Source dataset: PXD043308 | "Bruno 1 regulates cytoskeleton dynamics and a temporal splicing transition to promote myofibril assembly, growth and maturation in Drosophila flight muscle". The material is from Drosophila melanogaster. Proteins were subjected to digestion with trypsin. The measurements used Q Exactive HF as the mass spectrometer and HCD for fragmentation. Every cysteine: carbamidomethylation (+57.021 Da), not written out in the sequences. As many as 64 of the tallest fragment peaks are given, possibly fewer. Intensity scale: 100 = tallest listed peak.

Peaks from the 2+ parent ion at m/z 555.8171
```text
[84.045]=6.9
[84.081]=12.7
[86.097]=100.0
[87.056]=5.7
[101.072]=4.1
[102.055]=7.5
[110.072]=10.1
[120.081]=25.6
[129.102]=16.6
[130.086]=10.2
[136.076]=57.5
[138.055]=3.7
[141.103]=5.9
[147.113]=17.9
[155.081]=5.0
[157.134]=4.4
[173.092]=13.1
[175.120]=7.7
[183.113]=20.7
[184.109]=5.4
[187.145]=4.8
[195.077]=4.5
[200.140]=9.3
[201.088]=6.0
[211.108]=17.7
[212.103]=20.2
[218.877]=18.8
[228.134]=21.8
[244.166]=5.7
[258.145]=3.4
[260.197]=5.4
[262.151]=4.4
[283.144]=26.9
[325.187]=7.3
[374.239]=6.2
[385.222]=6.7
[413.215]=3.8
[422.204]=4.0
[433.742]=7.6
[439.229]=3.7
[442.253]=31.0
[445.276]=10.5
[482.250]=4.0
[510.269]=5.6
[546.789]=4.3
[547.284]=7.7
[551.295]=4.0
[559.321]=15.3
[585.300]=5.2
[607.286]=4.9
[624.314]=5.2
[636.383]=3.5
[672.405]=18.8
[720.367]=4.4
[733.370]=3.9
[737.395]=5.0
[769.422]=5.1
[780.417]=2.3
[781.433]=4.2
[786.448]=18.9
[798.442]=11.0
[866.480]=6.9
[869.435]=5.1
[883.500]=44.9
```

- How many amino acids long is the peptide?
  It has 10 residues.

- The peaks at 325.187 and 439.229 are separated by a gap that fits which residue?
  A difference of 114.042 is observed; it matches asparagine (N), residue mass 114.043.

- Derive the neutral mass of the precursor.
  1109.620 Da; that is (m/z − 1.00728) times 2.

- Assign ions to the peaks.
  y1 +K 147.113, y2 +L 260.197, y3 +N 374.239, y4 +A 445.276, y5 +N 559.321, y6 +L 672.405, y7 +N 786.448, y8 +P 883.500, y8++ 442.253, b2 +IN 228.134, b3 +P 325.187, b4 +N 439.229, b7 +LNA 737.395, y1-H2O 129.102, y1-NH3 130.086, y7-NH3 769.422, y8-NH3 866.480, y8-NH3++ 433.742, b2-NH3 211.108, b4-NH3 422.204, b7-NH3 720.367, a2 200.140, int(NP-CO) 184.109, int(NP) 212.103, int(NLNA) 413.215, int(PNLNA) 510.269, int(PNLNAN) 624.314, imm(K-NH3) 84.081, imm(L/I) 86.097, imm(N) 87.056

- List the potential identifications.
  * INPNLNANLK (99%)

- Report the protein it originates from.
  Junctophilin (jp, Q966S5), residues 640 to 649.

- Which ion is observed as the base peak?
  m/z 86.097 is labelled imm(L/I), which refers to the immonium ion of leucine or isoleucine.

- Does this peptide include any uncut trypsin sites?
  No missed sites.

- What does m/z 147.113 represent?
  The peak at m/z 147.113 is assigned to y1, which represents the last residue (K), charge 1+.